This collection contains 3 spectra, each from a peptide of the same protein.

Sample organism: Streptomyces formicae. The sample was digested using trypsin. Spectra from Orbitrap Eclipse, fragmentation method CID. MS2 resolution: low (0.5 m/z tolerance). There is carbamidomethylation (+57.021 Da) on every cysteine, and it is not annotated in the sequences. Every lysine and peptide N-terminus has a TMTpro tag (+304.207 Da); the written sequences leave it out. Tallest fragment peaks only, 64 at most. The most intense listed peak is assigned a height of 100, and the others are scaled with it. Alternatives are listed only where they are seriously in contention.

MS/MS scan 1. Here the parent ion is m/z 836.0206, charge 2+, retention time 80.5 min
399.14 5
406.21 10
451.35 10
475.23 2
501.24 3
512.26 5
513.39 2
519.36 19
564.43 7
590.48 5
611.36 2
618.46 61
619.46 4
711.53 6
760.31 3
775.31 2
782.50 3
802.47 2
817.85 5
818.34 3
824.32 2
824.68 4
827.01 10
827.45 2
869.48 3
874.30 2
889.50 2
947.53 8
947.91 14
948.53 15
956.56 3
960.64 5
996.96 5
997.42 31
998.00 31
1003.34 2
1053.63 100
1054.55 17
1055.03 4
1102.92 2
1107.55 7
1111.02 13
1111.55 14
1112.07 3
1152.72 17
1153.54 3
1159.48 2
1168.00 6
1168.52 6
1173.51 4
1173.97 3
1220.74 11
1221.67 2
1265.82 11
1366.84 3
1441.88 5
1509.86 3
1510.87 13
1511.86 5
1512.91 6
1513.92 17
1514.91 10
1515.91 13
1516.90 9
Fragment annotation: 406.21 b1 | 451.35 y1 | 519.36 b2 | 564.43 y2 | 590.48 a3 | 618.46 b3 | 619.46 b3 isotope | 711.53 y3 | 782.50 y4 | 802.47 b5 | 827.01 parent-H2O++ | 869.48 y5 | 889.50 b6 | 956.56 y6 | 960.64 b7 | 1053.63 y7 | 1054.55 y7 isotope | 1107.55 b8 | 1152.72 y8 | 1153.54 y8 isotope | 1220.74 b9 | 1221.67 b9 isotope | 1265.82 y9
Possible peptides: {"TIVPSSAFLK": 0.99}

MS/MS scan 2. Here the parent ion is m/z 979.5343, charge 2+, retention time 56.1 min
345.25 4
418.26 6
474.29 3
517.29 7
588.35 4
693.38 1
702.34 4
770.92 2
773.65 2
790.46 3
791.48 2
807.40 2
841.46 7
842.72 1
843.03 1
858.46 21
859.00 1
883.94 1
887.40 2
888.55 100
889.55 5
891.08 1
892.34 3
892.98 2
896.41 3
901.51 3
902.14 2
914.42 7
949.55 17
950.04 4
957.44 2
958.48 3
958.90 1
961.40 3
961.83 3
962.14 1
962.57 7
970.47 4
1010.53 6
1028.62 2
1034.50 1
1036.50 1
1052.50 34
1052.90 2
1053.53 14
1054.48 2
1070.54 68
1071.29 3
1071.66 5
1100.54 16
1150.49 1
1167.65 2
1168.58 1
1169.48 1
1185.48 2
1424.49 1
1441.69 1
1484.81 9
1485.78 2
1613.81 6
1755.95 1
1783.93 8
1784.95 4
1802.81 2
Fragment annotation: 345.25 y3 | 418.26 b1 | 474.29 y4 | 517.29 b2 | 588.35 b3 | 702.34 y6 | 773.65 b5 | 841.46 y7-NH3 | 858.46 y7 | 888.55 b6 | 889.55 b6 isotope | 970.47 parent-H2O++ | 1052.50 y9-H2O | 1070.54 y9 | 1100.54 b8 | 1484.81 b11 | 1485.78 b11 isotope | 1613.81 b12 | 1783.93 b14 | 1784.95 b14 isotope
Possible peptides: {"LVAGQDPDRVEEAVR": 0.99}

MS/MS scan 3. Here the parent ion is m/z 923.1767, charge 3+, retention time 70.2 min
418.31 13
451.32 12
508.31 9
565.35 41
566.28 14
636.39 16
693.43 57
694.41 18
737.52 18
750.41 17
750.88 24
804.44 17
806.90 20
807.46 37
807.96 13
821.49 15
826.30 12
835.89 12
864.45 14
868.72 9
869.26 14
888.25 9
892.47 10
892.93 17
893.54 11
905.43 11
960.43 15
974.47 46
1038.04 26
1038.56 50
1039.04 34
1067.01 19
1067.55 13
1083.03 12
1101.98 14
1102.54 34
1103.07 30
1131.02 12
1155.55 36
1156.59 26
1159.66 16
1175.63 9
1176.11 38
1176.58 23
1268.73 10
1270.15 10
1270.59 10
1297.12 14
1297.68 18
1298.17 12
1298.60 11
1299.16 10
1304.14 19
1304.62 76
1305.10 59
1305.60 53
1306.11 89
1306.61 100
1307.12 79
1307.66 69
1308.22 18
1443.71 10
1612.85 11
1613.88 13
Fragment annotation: 418.31 b1 | 451.32 y1 | 508.31 y2 | 565.35 y3 | 566.28 y3 isotope | 636.39 y4 | 693.43 y5 | 694.41 y5 isotope | 750.88 b11++ | 804.44 y6-NH3 | 807.46 b12++ | 821.49 y6 | 835.89 b13++ | 864.45 b14++ | 892.93 b15++ | 974.47 b16++ | 1038.04 b17++ or y19-H2O++ | 1067.01 b18++ | 1083.03 y20++ | 1102.54 b19++ | 1131.02 b20++ | 1155.55 y10 | 1156.59 y10 isotope | 1176.11 y21++ | 1268.73 y11 | 1612.85 b12 | 1613.88 b12 isotope
Possible peptides: {"IWARPTAEVNGIGGGYQGAGGK": 0.99}

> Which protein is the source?
Acetylornithine deacetylase/Succinyl-diaminopimelate desuccinylase-related deacylase (KY5_5305, A0A291QFT8).

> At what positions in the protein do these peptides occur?
IWARPTAEVNGIGGGYQGAGGK (308-329), TIVPSSAFLK (330-339), LVAGQDPDRVEEAVR (344-358).

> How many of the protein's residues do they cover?
The peptides include 47 of the 474 residues of the protein (10%).